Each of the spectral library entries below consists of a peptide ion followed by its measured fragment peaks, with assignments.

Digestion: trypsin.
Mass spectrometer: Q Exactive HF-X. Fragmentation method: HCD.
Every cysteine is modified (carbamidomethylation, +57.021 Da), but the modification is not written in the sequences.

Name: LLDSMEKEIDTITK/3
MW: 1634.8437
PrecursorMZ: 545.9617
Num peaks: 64
101.073 5
104.055 13 immonium M
120.083 10
129.104 37 y1-H2O
130.088 15 y1-NH3
136.078 13
147.115 27 y1
157.100 7
157.136 18
175.122 6
183.117 5
185.131 20
185.168 7
199.183 100 a2
200.142 6
201.126 18 int LD-CO
204.137 20
227.179 23 b2
229.121 17 int LD
230.153 7 y2-H2O
240.138 10
245.079 6
248.164 39 y2
262.143 5
271.144 10
298.218 6
316.100 8
317.223 9
338.187 9
361.248 6 y3
374.126 7
462.299 22 y4
463.155 5 int DSME
474.283 5 y8++
476.242 6
484.338 7
519.761 6
577.317 12
578.392 6
596.314 6
603.336 5
604.324 9 y10++
647.842 27 y11++
690.416 11 y6
695.383 12
696.347 14 y12-H2O++
701.333 13
705.353 95 y12++
706.339 15
752.904 6
761.898 50 y13++
762.873 27
794.455 9
806.414 7
814.421 10
819.453 19 y7
833.379 8
905.491 5
907.533 7
947.556 13 y8
948.369 5
990.596 10
1038.510 9
1076.596 8 y9
Confidence: almost certain

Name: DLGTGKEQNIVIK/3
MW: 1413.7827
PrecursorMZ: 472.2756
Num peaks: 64
102.056 2 immonium E
118.088 4
120.083 13
129.104 25 y1-H2O
130.088 7 y1-NH3
138.093 2
141.104 5
143.120 3
147.115 15 y1
156.105 3
159.078 2 int GT
159.115 3
175.122 4
177.105 3
183.115 8
184.099 2
185.167 3 int IV-CO
186.126 6 int GK
200.142 2
201.126 100 a2
213.163 2 int IV
229.122 16 b2
246.160 2
260.201 14 y2
265.134 2
276.173 2
286.146 2 b3
301.157 2
326.187 2
359.270 5 y3
367.083 3
377.221 4
400.726 2
414.722 2
431.247 2
455.263 2
486.309 2 y8++
505.280 5
506.299 2 y9-NH3++
514.818 8 y9++
529.276 2
530.308 4
560.285 3
565.344 4 y10++
576.341 2
584.326 2
584.847 9 y11-H2O++
586.409 2
589.317 2
593.852 26 y11++
616.332 2
618.332 2
673.341 3
690.364 3
702.420 2
714.460 4 y6
715.347 3
739.331 2
757.445 3
828.438 4
843.508 9 y7
927.504 4
1028.647 2
1040.610 2
Confidence: almost certain

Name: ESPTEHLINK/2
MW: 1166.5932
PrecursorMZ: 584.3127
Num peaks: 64
110.073 6 immonium H
126.057 6
129.068 4
129.104 96 y1-H2O
130.089 9 y1-NH3
136.078 10
147.115 19 y1
169.063 9
169.136 4
171.079 15
171.115 8 int PT-CO
175.121 11
184.111 8
186.090 16
189.090 18 a2
197.132 4
197.168 5
198.127 6
199.074 14 b2-H2O
199.109 6 int PT
209.095 21
217.085 11 b2
226.122 33
235.148 5
243.149 13 y2-H2O
244.131 8 y2-NH3
261.159 30 y2
374.245 11 y3
432.260 4
467.270 6 y8-H2O++
467.766 6
476.273 100 y8++
487.332 8 y4
491.242 8
519.790 15 y9++
540.286 9
566.297 11
575.307 60 p-H2O++
578.305 9 int PTEHL
618.331 10
624.393 13 y5
629.312 5
663.284 9 b6-H2O
691.387 8 int PTEHLI
704.873 4
728.387 6
753.436 9 y6
754.415 14
765.398 12
776.368 11 b7-H2O
794.377 4 b7
805.435 4
810.962 5
854.485 11 y7
889.457 8 b8-H2O
894.441 5
907.470 4 b8
924.507 37
951.540 23 y8
981.476 16
1003.510 4
1004.485 4 b9-NH3
1094.561 12
1095.565 21
Confidence: almost certain

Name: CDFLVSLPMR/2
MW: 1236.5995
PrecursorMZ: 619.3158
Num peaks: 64
104.055 7 immonium M
110.073 6
120.083 25 immonium F
129.104 5
133.045 18 a1
136.078 7
147.115 3
157.063 5
157.136 3
173.131 5 int SL-CO
175.122 12 y1
185.058 17
189.072 6
201.126 7 int SL
230.063 16
233.169 7 int FL-CO
248.074 8 a2
257.142 4
258.059 4 b2-H2O
259.042 4
260.146 5
261.163 8 int FL
263.107 3 int DF
276.069 76 b2
285.136 3
288.142 22
302.158 3
314.157 9
332.168 5
339.207 5
343.184 3
356.206 6
357.164 16
371.180 29
375.182 4
376.191 5 int DFL
377.133 4
386.187 17 y3-NH3
389.192 12
395.142 16 a3
403.218 35 y3
405.129 4 b3-H2O
423.139 99 b3
427.207 7
442.255 7
460.267 10
470.250 19
488.272 5
490.217 5
491.203 3
502.223 3
508.224 7
516.304 16 y4
526.276 3
536.223 16 b4
573.299 4
591.304 3
601.289 5
603.337 100 y5
650.380 4
702.406 98 y6
815.493 48 y7
962.563 34 y8
1077.591 8 y9
Confidence: almost certain